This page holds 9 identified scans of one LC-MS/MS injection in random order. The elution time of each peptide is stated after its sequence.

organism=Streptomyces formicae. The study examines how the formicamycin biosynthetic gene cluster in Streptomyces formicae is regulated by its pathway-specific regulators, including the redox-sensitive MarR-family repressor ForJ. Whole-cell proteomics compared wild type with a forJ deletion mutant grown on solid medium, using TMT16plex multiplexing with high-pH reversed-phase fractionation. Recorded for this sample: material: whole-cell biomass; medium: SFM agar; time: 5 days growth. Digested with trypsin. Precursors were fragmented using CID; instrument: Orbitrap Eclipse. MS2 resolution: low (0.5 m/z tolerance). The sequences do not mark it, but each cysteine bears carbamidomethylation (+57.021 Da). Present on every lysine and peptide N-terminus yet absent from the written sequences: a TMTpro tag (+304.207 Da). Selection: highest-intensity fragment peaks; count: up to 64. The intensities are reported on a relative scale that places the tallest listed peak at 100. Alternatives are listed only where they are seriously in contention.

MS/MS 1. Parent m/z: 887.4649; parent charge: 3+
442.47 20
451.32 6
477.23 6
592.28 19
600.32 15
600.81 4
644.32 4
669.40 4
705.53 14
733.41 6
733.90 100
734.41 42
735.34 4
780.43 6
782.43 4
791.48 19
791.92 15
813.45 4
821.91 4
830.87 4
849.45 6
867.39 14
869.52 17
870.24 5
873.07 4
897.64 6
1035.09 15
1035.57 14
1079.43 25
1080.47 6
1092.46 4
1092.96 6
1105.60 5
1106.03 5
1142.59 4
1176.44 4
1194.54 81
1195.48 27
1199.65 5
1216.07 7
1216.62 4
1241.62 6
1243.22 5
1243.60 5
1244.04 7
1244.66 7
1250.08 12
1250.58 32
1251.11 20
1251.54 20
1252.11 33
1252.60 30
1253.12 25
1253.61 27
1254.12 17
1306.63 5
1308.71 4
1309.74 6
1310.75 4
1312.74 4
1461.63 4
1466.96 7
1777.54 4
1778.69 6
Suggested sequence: GDDSTSPDDGPLGSGDKK (0.99)
Fragment matches: 442.47 [y2++], 451.32 [y1], 477.23 [b2], 592.28 [b3], 600.32 [y6++], 705.53 [y8++], 733.90 [y9++], 780.43 [b5], 782.43 [y10-H2O++], 791.48 [y10++], 867.39 [b6], 897.64 [y12++], 1035.09 [y15++], 1079.43 [b8], 1080.47 [b8 13C], 1092.46 [y16++], 1105.60 [b17++], 1142.59 [y5], 1176.44 [b9-H2O], 1194.54 [b9], 1195.48 [b9 13C], 1199.65 [y6], 1312.74 [y7], 1461.63 [b12], 1466.96 [y9]
Elution time: 52.2 minutes

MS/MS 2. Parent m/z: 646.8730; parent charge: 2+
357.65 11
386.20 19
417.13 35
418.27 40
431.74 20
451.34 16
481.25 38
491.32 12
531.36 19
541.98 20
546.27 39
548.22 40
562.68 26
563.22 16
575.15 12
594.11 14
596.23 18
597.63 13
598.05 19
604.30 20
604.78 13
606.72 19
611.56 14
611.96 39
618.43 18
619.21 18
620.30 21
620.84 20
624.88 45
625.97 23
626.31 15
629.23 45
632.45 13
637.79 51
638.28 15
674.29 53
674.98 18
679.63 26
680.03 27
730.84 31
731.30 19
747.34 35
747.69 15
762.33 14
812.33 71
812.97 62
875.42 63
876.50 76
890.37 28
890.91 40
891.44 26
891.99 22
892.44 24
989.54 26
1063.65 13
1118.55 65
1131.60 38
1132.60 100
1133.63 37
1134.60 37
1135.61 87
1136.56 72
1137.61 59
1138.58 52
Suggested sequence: ILSEELER (0.99)
Fragment matches: 417.13 [y3], 418.27 [b1], 531.36 [b2], 546.27 [y4], 618.43 [b3], 637.79 [p-H2O++], 747.34 [b4], 762.33 [y6], 875.42 [y7], 876.50 [b5], 989.54 [b6], 1118.55 [b7]
Elution time: 67.5 minutes

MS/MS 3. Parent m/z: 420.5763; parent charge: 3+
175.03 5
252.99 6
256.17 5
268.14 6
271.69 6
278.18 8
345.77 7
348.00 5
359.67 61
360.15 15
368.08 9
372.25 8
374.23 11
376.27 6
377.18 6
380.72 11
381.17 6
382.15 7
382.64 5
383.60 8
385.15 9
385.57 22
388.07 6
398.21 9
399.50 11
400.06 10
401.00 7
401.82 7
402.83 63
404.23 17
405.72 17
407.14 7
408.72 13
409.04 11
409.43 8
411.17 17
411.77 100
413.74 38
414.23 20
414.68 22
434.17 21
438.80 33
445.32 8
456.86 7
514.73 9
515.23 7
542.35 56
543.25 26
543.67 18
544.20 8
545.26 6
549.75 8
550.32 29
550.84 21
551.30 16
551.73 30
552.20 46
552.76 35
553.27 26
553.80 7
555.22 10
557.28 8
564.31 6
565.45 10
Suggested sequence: EAGRPAAAGR (0.98)
Fragment matches: 175.03 [y1], 271.69 [y6++], 359.67 [b4++], 374.23 [y4], 413.74 [y9++], 434.17 [b1], 445.32 [y5], 514.73 [b8++], 542.35 [y6]
Elution time: 25.2 minutes

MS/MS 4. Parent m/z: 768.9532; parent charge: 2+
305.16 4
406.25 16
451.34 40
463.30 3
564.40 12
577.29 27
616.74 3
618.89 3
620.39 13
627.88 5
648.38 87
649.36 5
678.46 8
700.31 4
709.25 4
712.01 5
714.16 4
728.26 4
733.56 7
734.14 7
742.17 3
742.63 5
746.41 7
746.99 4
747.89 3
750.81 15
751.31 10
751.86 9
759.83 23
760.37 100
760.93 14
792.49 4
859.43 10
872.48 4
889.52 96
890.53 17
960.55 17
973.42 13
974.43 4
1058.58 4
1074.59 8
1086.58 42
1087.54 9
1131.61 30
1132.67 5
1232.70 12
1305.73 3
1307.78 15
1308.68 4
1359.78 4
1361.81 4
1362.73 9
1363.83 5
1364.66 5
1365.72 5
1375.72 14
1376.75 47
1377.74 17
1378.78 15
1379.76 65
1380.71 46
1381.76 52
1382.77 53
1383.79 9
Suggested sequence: TGNAPNNLK (0.99)
Fragment matches: 406.25 [b1], 451.34 [y1], 463.30 [b2], 564.40 [y2], 577.29 [b3], 620.39 [a4], 648.38 [b4], 649.36 [b4 13C], 678.46 [y3], 759.83 [p-H2O++], 792.49 [y4], 859.43 [b6], 872.48 [y5-NH3], 889.52 [y5], 890.53 [y5 13C], 960.55 [y6], 973.42 [b7], 974.43 [b7 13C], 1058.58 [a8], 1074.59 [y7], 1086.58 [b8], 1087.54 [b8 13C], 1131.61 [y8], 1132.67 [y8 13C]
Elution time: 47.7 minutes

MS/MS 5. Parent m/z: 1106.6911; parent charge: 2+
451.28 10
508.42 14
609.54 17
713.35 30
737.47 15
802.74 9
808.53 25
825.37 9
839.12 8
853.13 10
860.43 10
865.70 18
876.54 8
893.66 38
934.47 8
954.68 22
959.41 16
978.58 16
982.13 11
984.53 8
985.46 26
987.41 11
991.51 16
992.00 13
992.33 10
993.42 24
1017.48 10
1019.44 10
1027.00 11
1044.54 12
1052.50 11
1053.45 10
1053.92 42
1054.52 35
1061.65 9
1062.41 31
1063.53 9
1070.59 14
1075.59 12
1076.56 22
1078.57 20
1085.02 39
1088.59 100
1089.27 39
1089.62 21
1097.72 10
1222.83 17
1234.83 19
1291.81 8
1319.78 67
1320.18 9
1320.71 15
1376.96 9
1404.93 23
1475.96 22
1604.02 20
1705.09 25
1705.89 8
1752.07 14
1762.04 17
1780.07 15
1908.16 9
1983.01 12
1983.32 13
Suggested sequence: RKPPFGIAQTGK (0.99)
Fragment matches: 451.28 [y1], 508.42 [y2], 609.54 [y3], 737.47 [y4], 802.74 [b9++], 808.53 [y5], 853.13 [b10++], 865.70 [a2], 876.54 [b2-NH3 or y11++], 893.66 [b2], 978.58 [y7], 1097.72 [p-H2O++], 1222.83 [y9], 1234.83 [b5], 1291.81 [b6], 1319.78 [y10], 1376.96 [a7], 1404.93 [b7], 1475.96 [b8], 1604.02 [b9], 1705.09 [b10], 1705.89 [b10 13C], 1752.07 [y11], 1762.04 [b11]
Elution time: 59.8 minutes

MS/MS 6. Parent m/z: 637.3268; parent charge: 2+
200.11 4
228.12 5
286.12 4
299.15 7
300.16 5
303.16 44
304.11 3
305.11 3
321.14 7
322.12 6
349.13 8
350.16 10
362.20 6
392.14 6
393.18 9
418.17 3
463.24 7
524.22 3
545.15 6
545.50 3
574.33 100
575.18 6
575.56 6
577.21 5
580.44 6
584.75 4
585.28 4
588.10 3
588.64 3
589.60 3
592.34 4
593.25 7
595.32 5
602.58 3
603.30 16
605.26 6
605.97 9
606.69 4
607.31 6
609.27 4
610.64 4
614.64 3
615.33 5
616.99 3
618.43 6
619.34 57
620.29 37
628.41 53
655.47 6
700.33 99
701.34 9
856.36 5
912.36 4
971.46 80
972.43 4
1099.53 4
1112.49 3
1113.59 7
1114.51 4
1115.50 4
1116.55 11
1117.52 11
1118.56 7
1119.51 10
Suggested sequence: GPDGPQDQR (0.95)
Fragment matches: 286.12 [y2-NH3], 303.16 [y2], 362.20 [b1], 418.17 [y3], 574.33 [b3], 575.18 [b3 13C], 603.30 [a4], 628.41 [p-H2O++], 700.33 [y6], 701.34 [y6 13C], 856.36 [b6], 912.36 [y8], 971.46 [b7], 972.43 [b7 13C], 1099.53 [b8]
Elution time: 29.7 minutes

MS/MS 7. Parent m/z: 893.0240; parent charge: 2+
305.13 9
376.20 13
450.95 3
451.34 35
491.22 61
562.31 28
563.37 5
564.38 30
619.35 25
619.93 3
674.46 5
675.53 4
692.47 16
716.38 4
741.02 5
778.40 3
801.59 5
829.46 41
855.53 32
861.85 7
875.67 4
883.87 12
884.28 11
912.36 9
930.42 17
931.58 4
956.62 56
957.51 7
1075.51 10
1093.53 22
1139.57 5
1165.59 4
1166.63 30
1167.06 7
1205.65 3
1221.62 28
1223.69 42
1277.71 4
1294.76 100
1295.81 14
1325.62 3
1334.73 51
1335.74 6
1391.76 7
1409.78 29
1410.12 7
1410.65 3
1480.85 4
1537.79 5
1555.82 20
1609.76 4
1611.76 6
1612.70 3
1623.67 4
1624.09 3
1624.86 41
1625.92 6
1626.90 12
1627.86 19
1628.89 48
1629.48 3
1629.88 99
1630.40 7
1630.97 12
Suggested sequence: ADAGPITYQLK (0.99)
Fragment matches: 376.20 [b1], 451.34 [y1], 491.22 [b2], 562.31 [b3], 563.37 [b3 13C], 564.38 [y2], 619.35 [b4], 674.46 [y3-H2O], 692.47 [y3], 716.38 [b5], 829.46 [b6], 855.53 [y4], 883.87 [p-H2O++], 912.36 [b7-H2O], 930.42 [b7], 931.58 [b7 13C], 956.62 [y5], 957.51 [y5 13C], 1075.51 [b8-H2O], 1093.53 [b8], 1166.63 [y7], 1205.65 [y8-H2O], 1221.62 [b9], 1223.69 [y8], 1277.71 [y9-NH3], 1294.76 [y9], 1295.81 [y9 13C], 1334.73 [b10], 1335.74 [b10 13C], 1391.76 [y10-H2O], 1409.78 [y10]
Elution time: 69.9 minutes

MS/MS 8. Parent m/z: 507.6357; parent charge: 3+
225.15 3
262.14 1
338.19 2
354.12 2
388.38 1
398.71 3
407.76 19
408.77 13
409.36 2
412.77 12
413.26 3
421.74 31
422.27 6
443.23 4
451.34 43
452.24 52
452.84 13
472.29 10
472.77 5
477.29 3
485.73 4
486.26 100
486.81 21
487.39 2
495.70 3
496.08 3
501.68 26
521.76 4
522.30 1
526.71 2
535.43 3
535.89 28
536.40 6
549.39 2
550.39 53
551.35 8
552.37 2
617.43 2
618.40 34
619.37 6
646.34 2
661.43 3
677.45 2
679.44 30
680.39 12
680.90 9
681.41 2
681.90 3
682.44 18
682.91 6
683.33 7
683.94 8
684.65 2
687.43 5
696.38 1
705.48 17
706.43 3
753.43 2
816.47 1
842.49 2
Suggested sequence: IAESHEVK (0.99)
Fragment matches: 412.77 [b5-H2O++], 421.74 [b5++], 451.34 [y1], 452.24 [y5++], 472.29 [b2-NH3], 477.29 [b6-H2O++], 486.26 [b6++], 501.68 [p-H2O+++], 535.89 [b7++], 550.39 [y2], 551.35 [y2 13C], 618.40 [b3], 619.37 [b3 13C], 661.43 [y3-H2O], 679.44 [y3], 680.39 [y3 13C], 687.43 [b4-H2O], 705.48 [b4], 706.43 [b4 13C], 816.47 [y4], 842.49 [b5]
Elution time: 47.1 minutes

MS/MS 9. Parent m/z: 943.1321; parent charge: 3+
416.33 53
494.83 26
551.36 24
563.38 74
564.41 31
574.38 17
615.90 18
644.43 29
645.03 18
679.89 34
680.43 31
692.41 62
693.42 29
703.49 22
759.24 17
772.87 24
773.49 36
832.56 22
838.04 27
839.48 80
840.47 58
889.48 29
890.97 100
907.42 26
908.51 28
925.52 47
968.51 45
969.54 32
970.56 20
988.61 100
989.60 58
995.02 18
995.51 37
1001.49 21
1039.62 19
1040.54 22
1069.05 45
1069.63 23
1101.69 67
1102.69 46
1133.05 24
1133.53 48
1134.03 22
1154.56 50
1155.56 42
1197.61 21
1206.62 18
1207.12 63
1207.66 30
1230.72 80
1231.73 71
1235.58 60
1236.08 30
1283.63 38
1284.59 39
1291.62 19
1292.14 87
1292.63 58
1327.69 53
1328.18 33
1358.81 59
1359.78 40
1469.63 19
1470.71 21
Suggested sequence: GVLEEGVLEGADAEDAEFEFGLAR (0.99)
Fragment matches: 416.33 [y4], 494.83 [b7++], 551.36 [b8++], 563.38 [y5], 564.41 [y5 13C], 574.38 [b3], 615.90 [b9++], 644.43 [b10++], 692.41 [y6], 693.42 [y6 13C], 703.49 [b4], 772.87 [b13++], 832.56 [b5], 839.48 [y7], 889.48 [b6], 968.51 [y8], 969.54 [y8 13C], 988.61 [b7], 989.60 [b7 13C], 995.02 [b17++], 1039.62 [y9], 1101.69 [b8], 1102.69 [b8 13C], 1133.53 [b19++], 1154.56 [y10], 1155.56 [y10 13C], 1197.61 [b20-H2O++], 1206.62 [b20++], 1230.72 [b9], 1231.73 [b9 13C], 1235.58 [b21++], 1283.63 [y11], 1284.59 [y11 13C], 1291.62 [b22++], 1358.81 [b11], 1359.78 [b11 13C], 1469.63 [y13], 1470.71 [y13 13C]
Elution time: 96.7 minutes